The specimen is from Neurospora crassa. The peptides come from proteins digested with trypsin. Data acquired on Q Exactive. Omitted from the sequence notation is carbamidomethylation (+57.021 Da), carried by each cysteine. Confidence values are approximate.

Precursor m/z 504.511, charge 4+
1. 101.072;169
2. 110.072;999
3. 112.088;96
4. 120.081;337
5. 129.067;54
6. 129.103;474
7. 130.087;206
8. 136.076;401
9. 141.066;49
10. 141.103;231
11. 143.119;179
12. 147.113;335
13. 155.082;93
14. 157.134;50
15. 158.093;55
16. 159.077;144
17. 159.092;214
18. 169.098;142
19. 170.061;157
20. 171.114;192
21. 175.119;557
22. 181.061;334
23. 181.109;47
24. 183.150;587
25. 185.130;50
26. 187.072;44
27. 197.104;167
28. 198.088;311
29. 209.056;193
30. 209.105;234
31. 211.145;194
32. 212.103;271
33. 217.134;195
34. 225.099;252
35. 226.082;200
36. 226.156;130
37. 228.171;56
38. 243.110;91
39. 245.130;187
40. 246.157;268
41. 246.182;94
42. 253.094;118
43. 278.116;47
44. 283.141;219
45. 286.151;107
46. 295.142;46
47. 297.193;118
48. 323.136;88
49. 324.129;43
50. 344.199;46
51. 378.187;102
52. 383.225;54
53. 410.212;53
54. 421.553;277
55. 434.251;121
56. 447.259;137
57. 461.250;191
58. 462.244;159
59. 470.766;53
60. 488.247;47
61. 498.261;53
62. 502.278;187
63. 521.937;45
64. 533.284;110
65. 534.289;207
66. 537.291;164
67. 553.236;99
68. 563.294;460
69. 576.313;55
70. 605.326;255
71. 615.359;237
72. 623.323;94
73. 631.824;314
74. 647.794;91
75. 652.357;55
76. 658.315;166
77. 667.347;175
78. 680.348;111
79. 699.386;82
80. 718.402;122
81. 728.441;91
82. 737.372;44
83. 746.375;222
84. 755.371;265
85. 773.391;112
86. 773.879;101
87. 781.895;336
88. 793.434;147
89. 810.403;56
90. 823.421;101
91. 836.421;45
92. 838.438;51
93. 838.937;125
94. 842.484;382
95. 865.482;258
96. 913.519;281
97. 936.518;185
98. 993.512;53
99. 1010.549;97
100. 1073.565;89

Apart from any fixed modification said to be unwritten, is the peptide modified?
Modifications to report: none.

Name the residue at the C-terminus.
R (arginine).

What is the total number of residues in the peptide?
It contains 18 residues.

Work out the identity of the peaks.
* 101.07 = a1
* 110.07 = immonium H
* 112.09 = immonium R-NH3
* 120.08 = immonium F
* 158.09 = y1-NH3
* 175.12 = y1
* 225.10 = b2-H2O
* 226.08 = b2-NH3
* 243.11 = b2
* 323.14 = b3-NH3
* 324.13 = int AHD
* 421.55 = y10 3+
* 563.29 = y9 2+
* 631.82 = y10 2+
* 667.35 = y11 2+
* 737.37 = y13-H2O 2+
* 746.38 = y13 2+
* 773.39 = y14-NH3 2+
* 781.90 = y14 2+
* 823.42 = y6-NH3
* 838.44 = y15 2+
* 1010.55 = y8

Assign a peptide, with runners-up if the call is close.
QNPLAGTAHDAVFNTFRR
Chance of being right: 0.99
Alternatives: none

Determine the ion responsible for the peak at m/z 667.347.
At m/z 667.347 the ion is y11 2+, which denotes the last 11 residues (AHDAVFNTFRR), charge 2+.

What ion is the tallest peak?
The m/z 110.072 peak is immonium H, meaning the immonium ion of histidine.

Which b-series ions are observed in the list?
b2.